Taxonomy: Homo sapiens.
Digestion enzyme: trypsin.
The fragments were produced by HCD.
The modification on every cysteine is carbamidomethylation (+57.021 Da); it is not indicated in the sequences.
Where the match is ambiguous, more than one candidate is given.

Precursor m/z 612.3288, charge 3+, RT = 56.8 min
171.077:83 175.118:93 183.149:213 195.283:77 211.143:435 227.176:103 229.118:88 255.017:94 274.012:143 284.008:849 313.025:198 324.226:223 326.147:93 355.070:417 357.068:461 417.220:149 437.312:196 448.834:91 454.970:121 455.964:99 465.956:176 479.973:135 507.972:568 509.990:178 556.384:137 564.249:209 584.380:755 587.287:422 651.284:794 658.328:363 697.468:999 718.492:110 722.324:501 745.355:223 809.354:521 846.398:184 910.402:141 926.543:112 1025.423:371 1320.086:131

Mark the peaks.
{"y1": 175.12, "y3": 417.22, "y4": 564.25, "y5": 651.28, "y5^2": 326.15, "y6": 722.32, "y7": 809.35, "y8": 910.40, "y9": 1025.42, "b2": 211.14, "b3": 324.23, "b4": 437.31, "b5": 584.38, "b6": 697.47, "y5-64": 587.29, "y6-64": 658.33, "y7-64": 745.36, "y8-64": 846.40, "a2": 183.15, "a5": 556.38, "int. IL": 227.18, "int. ID": 229.12}

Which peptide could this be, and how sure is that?
#1 PILLFLIDTSASM[+15.9949]NQR, almost certain

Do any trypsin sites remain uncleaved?
Missed cleavages: none.

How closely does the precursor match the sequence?
The theoretical m/z is 612.3292, which gives an error of -0.7 ppm.

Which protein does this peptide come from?
Integrator complex subunit 6-like (INTS6L, Q5JSJ4), residues 2 to 17 (not unique: other genes encoding it, 1).